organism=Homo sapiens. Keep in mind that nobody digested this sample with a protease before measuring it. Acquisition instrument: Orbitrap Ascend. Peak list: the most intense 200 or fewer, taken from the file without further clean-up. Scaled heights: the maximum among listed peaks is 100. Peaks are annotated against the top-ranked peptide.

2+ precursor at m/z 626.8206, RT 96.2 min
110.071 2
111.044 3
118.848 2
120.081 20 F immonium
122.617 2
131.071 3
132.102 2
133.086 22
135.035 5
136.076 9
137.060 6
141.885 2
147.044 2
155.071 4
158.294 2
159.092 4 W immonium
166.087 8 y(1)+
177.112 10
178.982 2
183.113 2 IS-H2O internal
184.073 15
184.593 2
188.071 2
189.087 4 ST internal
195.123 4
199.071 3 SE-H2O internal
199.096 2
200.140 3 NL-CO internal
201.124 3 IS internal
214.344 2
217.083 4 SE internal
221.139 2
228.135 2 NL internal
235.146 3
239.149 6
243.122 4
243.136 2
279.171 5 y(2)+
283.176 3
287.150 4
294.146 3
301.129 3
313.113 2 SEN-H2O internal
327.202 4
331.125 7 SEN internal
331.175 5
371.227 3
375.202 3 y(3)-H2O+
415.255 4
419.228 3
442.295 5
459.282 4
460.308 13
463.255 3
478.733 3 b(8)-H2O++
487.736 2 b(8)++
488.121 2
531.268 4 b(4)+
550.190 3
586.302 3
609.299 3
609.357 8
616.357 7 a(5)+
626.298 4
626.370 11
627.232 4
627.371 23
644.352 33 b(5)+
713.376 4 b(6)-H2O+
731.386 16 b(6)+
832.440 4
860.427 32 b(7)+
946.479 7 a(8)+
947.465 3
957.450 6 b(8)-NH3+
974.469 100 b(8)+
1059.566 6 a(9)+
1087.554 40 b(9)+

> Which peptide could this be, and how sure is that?
RWSTISENLF
Confidence: secure, 99%

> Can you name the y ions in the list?
y1 and y2.